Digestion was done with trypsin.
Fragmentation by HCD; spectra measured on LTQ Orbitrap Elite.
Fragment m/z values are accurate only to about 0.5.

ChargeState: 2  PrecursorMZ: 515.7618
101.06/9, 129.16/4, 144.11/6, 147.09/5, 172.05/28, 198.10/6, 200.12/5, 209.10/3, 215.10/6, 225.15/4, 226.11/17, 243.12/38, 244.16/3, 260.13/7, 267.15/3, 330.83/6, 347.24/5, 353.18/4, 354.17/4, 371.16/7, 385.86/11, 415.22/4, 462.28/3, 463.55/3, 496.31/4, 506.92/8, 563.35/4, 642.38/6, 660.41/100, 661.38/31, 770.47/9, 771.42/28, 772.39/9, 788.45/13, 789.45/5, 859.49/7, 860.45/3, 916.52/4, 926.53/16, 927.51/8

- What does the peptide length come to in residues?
  It has 10 residues.

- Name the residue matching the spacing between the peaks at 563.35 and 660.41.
  The step is 97.06; proline (P) has residue mass 97.05 and matches it.

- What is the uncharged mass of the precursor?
  Result 1029.509 Da; calc: (m/z − 1.00728) × 2.

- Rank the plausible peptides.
  NGAQPTDTVK [99%]

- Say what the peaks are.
  - 660.41: y6
- 243.12: b3
- 661.38: y6 M+1
- 172.05: b2
- 771.42: y7-17
- 226.11: b3-17
- 788.45: y7
- 385.86: y7-18(2+)
- 772.39: y7-17 M+1
- 770.47: y7-18
- 506.92: precursor-18(2+)
- 371.16: b4
- 859.49: y8
- 215.10: a3
- 330.83: y6(2+)
- 642.38: y6-18
- 144.11: a2
- 147.09: y1
- 347.24: y3
- 789.45: y7 M+1
- 563.35: y5
- 354.17: b4-17
- 129.16: y1-18
- 353.18: b4-18
- 225.15: b3-18
- 916.52: y9
- 462.28: y4
- 860.45: y8 M+1

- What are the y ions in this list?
  y1, y3, y4, y5, y6, y7, y8 and y9.